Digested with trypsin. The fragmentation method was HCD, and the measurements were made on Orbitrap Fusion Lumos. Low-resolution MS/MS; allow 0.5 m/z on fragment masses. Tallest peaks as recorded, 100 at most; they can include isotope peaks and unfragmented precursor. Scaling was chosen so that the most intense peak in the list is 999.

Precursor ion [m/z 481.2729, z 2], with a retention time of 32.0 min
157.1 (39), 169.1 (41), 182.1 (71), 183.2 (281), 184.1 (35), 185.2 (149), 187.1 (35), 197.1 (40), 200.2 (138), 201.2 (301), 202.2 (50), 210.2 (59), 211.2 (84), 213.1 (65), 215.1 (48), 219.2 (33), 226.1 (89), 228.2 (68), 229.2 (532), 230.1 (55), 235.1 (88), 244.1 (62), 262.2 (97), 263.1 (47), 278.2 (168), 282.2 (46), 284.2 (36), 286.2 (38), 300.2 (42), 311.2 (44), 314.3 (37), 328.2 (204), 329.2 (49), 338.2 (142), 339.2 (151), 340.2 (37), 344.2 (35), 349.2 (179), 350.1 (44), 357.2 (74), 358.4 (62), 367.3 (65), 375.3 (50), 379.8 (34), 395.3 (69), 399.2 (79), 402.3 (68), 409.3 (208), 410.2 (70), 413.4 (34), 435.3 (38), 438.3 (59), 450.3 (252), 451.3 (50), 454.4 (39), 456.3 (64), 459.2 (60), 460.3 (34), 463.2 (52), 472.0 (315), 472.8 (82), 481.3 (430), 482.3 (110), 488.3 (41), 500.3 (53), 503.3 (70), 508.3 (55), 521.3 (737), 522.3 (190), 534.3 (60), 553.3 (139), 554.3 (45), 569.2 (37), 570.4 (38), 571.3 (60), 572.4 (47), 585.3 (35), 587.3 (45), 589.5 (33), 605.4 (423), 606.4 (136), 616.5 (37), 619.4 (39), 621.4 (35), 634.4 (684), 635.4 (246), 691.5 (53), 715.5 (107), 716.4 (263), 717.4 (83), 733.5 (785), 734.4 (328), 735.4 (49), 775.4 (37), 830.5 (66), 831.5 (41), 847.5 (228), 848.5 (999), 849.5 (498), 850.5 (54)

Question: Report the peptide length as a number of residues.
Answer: It contains 9 residues.

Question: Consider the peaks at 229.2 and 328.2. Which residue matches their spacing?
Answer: With a residue mass of 99.1, valine (V) matches the gap of 99.0.

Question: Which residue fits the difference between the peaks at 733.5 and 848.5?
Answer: The residue mass of aspartate (D) is 115.0, which matches the gap of 115.0.

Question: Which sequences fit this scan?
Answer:
* IDVIATAMK (prob. 99%)

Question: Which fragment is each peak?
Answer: 848.5 y8, 733.5 y7, 521.3 y5, 634.4 y6, 229.2 b2, 849.5 y8 iso1, 734.4 y7 iso1, 472.0 prec-H2O(2+), 201.2 a2, 716.4 y7-NH3, 450.3 y4, 635.4 y6 iso1, 328.2 b3, 522.3 y5 iso1, 349.2 y3, 278.2 y2, 715.5 y7-H2O, 211.2 b2-H2O, 717.4 y7-NH3 iso1, 503.3 y5-H2O, 830.5 y8-H2O, 451.3 y4 iso1, 350.1 y3 iso1, 300.2 a3